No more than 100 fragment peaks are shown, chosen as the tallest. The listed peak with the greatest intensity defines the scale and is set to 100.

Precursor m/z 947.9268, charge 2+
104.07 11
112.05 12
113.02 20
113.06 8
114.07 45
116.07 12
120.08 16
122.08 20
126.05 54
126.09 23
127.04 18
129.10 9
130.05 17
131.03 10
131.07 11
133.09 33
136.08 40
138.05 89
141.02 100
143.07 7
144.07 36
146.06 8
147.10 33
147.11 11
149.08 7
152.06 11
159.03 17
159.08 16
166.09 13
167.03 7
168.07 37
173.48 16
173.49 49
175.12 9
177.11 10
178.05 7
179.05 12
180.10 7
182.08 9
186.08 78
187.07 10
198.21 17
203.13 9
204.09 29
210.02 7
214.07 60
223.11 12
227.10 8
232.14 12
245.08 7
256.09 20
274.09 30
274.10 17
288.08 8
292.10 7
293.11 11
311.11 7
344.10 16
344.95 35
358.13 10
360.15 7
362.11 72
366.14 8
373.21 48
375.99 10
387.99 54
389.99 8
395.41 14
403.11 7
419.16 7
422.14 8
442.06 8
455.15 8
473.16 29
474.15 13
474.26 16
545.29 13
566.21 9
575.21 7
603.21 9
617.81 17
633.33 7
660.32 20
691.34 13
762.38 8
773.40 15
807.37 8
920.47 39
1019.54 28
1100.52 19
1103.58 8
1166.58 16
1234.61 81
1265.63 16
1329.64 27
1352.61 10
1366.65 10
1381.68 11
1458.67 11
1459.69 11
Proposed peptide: DASYEYM[+15.9949]VFLDATPEK
How sure: 99%
Mods: oxidation on M7; Monoisotopic mass: 1893.8342 Da; Share of listed intensity explained: 20%; Cleavages seen: 13 of 15; Precursor neutral mass: 1893.839 Da; Order not fixed by the main ion series: D1-A2, P14-E15
Fragment annotation: y3 at 373.21 | Imm-Y at 136.08 | y8 at 920.47 | y9 at 1019.54 | y11 at 1329.64 | y6 at 660.32 | b3-H2O at 256.09 | b3 at 274.10 | a2 at 159.08 | y4 at 474.26 | y10 at 1166.58 | Imm-F at 120.08 | y7 at 773.40 | y5 at 545.29 | y1 at 147.11 | y12 13C at 1459.69 | y12 at 1458.67 | b2 at 187.07 | y1-H2O at 129.10 | b5 at 566.21 | b4-H2O at 419.16

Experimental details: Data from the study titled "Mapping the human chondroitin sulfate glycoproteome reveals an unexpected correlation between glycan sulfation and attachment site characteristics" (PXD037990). The sample: organism: Homo sapiens; material: urine; clinical group: healthy; extract: strong anion exchange enriched chondroitin sulfate glycopeptides. The sample was digested using trypsin. The instrument in this experiment was Orbitrap Fusion; ions were fragmented by HCD.